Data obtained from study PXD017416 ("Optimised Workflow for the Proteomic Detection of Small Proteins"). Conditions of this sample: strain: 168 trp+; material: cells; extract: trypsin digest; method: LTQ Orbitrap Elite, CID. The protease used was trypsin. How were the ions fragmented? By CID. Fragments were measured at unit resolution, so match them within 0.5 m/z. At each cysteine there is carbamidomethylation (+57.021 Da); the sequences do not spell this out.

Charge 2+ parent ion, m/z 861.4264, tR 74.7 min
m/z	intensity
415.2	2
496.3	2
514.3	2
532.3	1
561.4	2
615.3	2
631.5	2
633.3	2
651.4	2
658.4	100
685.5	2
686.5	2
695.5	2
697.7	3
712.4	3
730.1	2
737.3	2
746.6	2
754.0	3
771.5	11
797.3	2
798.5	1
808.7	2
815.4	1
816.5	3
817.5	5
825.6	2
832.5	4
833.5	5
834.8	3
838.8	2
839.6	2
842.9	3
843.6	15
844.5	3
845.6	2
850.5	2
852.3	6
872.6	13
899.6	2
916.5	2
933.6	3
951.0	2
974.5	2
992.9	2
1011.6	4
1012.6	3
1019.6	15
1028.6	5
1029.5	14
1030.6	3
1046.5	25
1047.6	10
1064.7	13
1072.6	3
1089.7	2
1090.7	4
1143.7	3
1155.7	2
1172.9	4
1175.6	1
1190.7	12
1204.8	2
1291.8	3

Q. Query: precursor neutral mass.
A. 1720.838 Da, calculated as (m/z − 1.00728) × 2.

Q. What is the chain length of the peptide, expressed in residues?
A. Number of residues: 17.

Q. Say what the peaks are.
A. y5 at 561.4 | y6 at 658.4 | y15++ at 754.0 | y7 at 771.5 | b9-H2O at 832.5 | b9-NH3 at 833.5 | b9 at 850.5 | y8 at 872.6 | b10-H2O at 933.6 | y9 at 1019.6 | b11-H2O at 1046.5 | b11 at 1064.7 | y10-H2O at 1072.6 | y10 at 1090.7 | b12-H2O at 1143.7 | a13 at 1190.7 | y11 at 1204.8 | y12 at 1291.8

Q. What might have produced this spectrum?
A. TNGGTSNAFTIPGTEVR [99%]

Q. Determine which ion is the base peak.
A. That peak, m/z 658.4, is y6: the last 6 residues (PGTEVR), charge 1+.

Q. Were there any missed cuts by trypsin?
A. None were missed.

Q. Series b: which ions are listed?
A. b9 and b11.